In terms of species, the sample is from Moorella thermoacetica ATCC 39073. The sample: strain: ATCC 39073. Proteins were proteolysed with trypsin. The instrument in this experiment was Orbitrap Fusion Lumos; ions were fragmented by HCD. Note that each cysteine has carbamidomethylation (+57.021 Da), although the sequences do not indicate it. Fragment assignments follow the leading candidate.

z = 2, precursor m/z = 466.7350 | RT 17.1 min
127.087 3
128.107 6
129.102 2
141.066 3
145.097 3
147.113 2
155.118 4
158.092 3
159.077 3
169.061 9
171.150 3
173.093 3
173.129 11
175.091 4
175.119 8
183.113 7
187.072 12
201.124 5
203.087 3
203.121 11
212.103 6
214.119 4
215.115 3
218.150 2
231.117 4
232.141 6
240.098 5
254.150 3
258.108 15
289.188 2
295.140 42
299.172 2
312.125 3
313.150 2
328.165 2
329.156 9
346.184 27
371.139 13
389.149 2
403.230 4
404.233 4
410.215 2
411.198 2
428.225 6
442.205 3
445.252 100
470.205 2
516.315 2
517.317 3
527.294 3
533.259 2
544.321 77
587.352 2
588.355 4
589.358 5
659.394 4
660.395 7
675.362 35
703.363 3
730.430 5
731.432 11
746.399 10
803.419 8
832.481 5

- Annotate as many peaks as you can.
  175.119 is y(1), 232.141 is y(2), 346.184 is y(3), 445.252 is y(4), 544.321 is y(5), 675.362 is y(6), 746.399 is y(7), 803.419 is y(8), 187.072 is b(2), 258.108 is b(3), 389.149 is b(4), 158.092 is y(1)-NH3, 215.115 is y(2)-NH3, 329.156 is y(3)-NH3, 428.225 is y(4)-NH3, 527.294 is y(5)-NH3, 169.061 is b(2)-H2O, 240.098 is b(3)-H2O, 371.139 is b(4)-H2O, 470.205 is b(5)-H2O, 159.077 is a(2), 175.091 is AM-CO internal, 203.087 is AM internal, 203.121 is MV-CO internal, 214.119 is VN internal, 231.117 is MV internal

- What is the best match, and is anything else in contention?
  EGAMVVNGR, probability 99%
Likely also present: VTAAAINAAK, 2+, precursor 465.28. Ions: 147.113 is y(1), 201.124 is b(2), 218.150 is y(2), 289.188 is y(3), 403.230 is y(4), 516.315 is y(5), 587.352 is y(6)